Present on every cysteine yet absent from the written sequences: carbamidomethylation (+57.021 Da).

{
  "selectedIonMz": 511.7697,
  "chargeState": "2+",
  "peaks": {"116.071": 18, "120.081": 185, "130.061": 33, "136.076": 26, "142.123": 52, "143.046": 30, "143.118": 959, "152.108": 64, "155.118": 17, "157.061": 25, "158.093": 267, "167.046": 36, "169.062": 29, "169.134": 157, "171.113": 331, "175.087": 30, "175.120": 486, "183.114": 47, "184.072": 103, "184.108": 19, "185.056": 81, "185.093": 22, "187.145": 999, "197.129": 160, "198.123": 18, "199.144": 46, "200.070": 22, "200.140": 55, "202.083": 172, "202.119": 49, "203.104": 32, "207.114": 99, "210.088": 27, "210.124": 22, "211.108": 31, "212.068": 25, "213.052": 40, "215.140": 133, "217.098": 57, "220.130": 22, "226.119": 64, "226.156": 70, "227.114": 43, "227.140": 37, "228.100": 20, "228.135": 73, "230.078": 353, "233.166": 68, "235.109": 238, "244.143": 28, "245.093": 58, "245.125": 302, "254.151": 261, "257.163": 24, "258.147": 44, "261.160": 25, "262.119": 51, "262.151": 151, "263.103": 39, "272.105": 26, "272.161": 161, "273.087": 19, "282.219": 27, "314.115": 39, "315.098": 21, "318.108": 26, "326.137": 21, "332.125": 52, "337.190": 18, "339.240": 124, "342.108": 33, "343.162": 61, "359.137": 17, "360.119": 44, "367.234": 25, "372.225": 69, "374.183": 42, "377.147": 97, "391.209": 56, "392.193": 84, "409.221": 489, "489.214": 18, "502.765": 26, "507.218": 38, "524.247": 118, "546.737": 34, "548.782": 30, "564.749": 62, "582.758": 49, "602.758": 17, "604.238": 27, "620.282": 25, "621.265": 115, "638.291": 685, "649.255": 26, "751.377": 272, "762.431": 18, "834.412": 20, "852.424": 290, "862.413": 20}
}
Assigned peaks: 120.081 immonium F, 143.118 a2, 158.093 y1-NH3, 171.113 b2, 175.120 y1, 187.145 int(LT-CO), 197.129 int(LT-H2O), 200.140 int(IN-CO), 202.083 int(ND-CO), 207.114 int(FS-CO), 215.140 int(LT), 217.098 int(FS-H2O), 228.135 int(IN), 230.078 int(ND), 235.109 int(FS), 244.143 y2-H2O, 245.125 y2-NH3, 254.151 b3-H2O, 262.151 y2, 263.103 int(DF), 272.161 b3, 343.162 int(IND), 367.234 b4-H2O, 377.147 int(NDF), 391.209 y3-H2O, 392.193 y3-NH3, 409.221 y3, 502.765 precursor-H2O^2, 507.218 y4-NH3, 524.247 y4, 620.282 y5-H2O, 621.265 y5-NH3, 638.291 y5, 751.377 y6, 834.412 y7-H2O, 852.424 y7
Call: GLTINDFSR, probability 0.99
Elemental formula: C44H71N13O15
Calculated monoisotopic mass: 1021.5193 Da
Backbone bonds with an ion: 7 of 8
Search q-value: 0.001
Taxon: Mytilus galloprovincialis
Observed mass: 1021.525 Da
Order not fixed by the main ion series: G1-L2

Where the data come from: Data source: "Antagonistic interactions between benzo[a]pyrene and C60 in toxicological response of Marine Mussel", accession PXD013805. The sample was taken from Mytilus galloprovincialis. Digestive gland homogenised in RIPA buffer; 100 µg protein digested by FASP with trypsin, STAGE-tip cleanup; nano RSLC separation, positive ESI on Orbitrap Velos Pro, data-dependent top-10 CID, label-free. The sample: material: digestive gland. Digestion protease: trypsin. Instrument: LTQ Orbitrap Velos.